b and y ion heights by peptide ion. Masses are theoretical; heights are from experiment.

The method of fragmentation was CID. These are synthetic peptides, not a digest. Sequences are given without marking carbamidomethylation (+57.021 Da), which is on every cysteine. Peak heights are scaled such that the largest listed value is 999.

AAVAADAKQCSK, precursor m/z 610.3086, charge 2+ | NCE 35
(234.145 39) y2; (242.150 215) b3; (313.187 176) b4; (361.187 78) y6^2+; (384.224 118) b5; (394.175 176) y3;
(418.700 59) y7^2+; (454.219 274) y8^2+; (489.737 803) y9^2+; (493.740 59) b10^2+; (499.251 235) b6; (522.234 294) y4;
(537.256 98) b11^2+; (539.271 999) y10^2+; (570.288 255) b7; (574.790 372) y11^2+; (650.329 274) y5; (698.383 59) b8;
(721.366 548) y6; (826.442 137) b9; (836.393 685) y7; (907.430 744) y8; (978.467 548) y9; (986.472 59) b10;
(1073.504 137) b11; (1077.536 59) y10

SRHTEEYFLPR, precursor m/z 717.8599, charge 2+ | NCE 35
(244.140 130) b2; (272.172 150) y2; (306.148 10) b5^2+; (370.670 20) b6^2+; (381.199 20) b3; (385.256 80) y3;
(452.201 90) b7^2+; (482.247 50) b4; (525.736 110) b8^2+; (532.324 110) y4; (582.278 60) b9^2+; (596.293 240) y9^2+;
(611.290 390) b5; (630.804 20) b10^2+; (674.344 130) y10^2+; (695.388 999) y5; (740.332 470) b6; (824.430 549) y6;
(903.396 110) b7; (953.473 160) y7; (1050.464 190) b8; (1054.520 310) y8; (1163.548 569) b9; (1191.579 839) y9;
(1260.601 80) b10

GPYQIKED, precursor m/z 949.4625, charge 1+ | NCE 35
(318.145 20) b3; (391.182 100) y3; (446.203 120) b4; (504.266 130) y4; (559.287 639) b5; (632.325 130) y5;
(687.382 150) b6; (795.388 110) y6; (816.425 999) b7; (892.441 30) y7

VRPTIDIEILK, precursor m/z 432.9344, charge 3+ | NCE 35
(130.602 20) y2^2+; (147.113 70) y1; (227.642 90) b4^2+; (251.665 10) y4^2+; (256.177 160) b2; (260.197 70) y2;
(284.184 460) b5^2+; (308.207 240) y5^2+; (341.698 599) b6^2+; (365.721 859) y6^2+; (373.281 210) y3; (398.240 370) b7^2+;
(422.263 100) y7^2+; (454.277 529) b4; (462.761 180) b8^2+; (502.324 609) y4; (519.303 150) b9^2+; (521.313 90) y9^2+;
(567.361 599) b5; (575.845 90) b10^2+; (599.364 10) y10^2+; (615.408 400) y5; (682.388 280) b6; (730.435 999) y6;
(795.472 20) b7; (924.515 20) b8; (1037.599 10) b9